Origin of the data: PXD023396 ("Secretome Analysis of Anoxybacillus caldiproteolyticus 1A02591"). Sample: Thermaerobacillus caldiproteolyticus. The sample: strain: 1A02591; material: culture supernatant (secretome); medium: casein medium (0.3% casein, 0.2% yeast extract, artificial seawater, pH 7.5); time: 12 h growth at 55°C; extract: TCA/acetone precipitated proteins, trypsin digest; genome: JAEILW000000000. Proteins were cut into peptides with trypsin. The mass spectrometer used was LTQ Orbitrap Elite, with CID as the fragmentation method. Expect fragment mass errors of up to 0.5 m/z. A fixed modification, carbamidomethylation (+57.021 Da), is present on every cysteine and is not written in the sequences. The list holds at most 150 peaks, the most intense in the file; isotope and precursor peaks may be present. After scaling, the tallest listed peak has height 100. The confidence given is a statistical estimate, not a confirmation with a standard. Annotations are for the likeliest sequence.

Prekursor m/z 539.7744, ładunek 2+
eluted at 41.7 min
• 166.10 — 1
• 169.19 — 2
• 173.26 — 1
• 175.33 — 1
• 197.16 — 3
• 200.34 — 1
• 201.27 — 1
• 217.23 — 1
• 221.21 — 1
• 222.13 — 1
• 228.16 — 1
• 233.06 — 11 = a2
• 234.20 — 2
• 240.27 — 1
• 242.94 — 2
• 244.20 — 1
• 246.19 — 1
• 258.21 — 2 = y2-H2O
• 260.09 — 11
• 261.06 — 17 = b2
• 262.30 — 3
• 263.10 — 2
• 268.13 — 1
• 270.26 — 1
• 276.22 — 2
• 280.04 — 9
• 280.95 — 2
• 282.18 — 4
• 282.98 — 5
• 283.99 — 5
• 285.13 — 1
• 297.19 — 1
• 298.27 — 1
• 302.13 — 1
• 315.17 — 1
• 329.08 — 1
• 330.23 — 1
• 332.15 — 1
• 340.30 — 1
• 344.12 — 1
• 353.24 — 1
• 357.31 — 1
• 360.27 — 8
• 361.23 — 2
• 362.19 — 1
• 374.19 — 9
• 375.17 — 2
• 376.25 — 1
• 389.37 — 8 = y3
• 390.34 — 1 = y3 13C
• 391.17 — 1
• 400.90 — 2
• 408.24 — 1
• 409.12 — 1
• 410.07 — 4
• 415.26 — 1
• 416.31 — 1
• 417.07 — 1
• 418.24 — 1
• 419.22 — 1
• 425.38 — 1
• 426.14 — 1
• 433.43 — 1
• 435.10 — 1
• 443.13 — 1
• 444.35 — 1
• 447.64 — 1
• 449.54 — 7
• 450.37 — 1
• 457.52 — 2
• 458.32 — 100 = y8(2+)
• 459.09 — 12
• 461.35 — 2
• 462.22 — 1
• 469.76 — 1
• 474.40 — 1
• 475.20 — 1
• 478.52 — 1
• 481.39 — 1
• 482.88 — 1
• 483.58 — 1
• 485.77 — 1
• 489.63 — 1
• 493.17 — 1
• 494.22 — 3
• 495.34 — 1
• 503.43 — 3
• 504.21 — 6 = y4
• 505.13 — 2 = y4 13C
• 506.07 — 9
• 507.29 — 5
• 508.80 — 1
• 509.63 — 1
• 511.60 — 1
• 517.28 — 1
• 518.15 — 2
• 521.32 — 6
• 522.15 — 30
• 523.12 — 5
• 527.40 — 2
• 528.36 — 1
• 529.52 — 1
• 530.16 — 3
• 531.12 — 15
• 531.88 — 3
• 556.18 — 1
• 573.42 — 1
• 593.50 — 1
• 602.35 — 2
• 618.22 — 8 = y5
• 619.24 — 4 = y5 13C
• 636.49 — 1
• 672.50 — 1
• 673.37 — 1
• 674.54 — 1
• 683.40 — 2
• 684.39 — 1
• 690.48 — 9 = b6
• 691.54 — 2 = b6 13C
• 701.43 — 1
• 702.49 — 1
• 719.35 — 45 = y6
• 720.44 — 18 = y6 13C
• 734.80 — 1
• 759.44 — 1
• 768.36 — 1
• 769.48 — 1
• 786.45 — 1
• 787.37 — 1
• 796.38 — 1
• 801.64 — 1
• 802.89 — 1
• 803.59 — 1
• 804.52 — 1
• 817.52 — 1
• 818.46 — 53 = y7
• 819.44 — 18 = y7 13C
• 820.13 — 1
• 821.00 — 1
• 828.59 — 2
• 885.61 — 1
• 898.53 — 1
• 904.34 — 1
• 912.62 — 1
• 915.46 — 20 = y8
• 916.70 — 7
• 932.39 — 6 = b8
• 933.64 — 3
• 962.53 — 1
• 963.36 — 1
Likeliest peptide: YPVTNDIEK
Confidence: high
Could also be: nothing close
Modified residues: none | Theoretical neutral mass: 1077.5342 Da | Matched intensity: 54% | Backbone bonds with an ion: 7 of 8 | Protein: Succinyl-diaminopimelate desuccinylase (HNR31_000615, A0A7W0BXB9) | Protein positions: 355-363 | Organism: Thermaerobacillus caldiproteolyticus | Neutral mass: 1077.534 Da